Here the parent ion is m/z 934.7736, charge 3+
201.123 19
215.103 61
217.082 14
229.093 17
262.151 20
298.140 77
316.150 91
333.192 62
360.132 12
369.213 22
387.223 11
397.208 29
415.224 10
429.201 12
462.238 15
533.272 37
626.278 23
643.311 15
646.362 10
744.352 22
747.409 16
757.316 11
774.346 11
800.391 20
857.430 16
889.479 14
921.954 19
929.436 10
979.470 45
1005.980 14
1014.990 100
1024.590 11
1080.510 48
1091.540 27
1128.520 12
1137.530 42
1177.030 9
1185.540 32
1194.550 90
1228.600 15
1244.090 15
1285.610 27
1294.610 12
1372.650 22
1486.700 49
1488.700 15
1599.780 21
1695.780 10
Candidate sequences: unidentified

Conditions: organism=Mus musculus. The enzyme used for digestion was trypsin. Instrument used: Q Exactive.